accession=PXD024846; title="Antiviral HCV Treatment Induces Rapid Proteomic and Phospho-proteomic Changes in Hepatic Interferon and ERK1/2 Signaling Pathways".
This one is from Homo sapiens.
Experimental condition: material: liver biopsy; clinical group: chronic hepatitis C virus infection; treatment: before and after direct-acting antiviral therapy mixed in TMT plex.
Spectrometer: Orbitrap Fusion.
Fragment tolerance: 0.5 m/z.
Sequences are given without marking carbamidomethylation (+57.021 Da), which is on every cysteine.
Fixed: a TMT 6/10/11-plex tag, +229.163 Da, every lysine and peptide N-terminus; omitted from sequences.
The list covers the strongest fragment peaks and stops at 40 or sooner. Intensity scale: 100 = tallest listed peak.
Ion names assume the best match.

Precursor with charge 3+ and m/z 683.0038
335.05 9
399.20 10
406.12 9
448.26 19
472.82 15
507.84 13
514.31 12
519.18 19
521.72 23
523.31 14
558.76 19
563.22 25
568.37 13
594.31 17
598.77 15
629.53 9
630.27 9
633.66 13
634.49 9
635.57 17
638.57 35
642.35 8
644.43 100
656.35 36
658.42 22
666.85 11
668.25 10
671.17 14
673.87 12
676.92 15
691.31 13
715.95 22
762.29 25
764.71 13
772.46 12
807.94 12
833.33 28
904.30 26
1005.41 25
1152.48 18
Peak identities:
335.05 → y(2) +CR
406.12 → y(3) +A
519.18 → y(4) +L
762.29 → y(6) +NE
833.33 → y(7) +A
904.30 → y(8) +A
1005.41 → y(9) +T
1152.48 → y(10) +F
448.26 → b(5)²⁺
521.72 → b(6)²⁺ +F
764.71 → b(11)²⁺
630.27 → y(5)-H2O
568.37 → b(3)-H3PO4
399.20 → b(5)-H3PO4²⁺
472.82 → b(6)-H3PO4²⁺
523.31 → b(7)-H3PO4²⁺
563.22 → b(7)-H2O²⁺
558.76 → b(8)-H3PO4²⁺
598.77 → b(8)-H2O²⁺
594.31 → b(9)-H3PO4²⁺
715.95 → b(11)-H3PO4²⁺
772.46 → b(12)-H3PO4²⁺
807.94 → b(13)-H3PO4²⁺
691.31 → y(12)²⁺ or b(10)-H2O²⁺
676.92 → precursor-H2O³⁺
ID: RLS(+79.97)TQFTAANELACR
Estimated probability: 80%
Competing matches: RLST(+79.97)QFTAANELACR - 15%
The fragments leave the site open.
Protein's organism: Homo sapiens
Precursor neutral mass: 2045.990 Da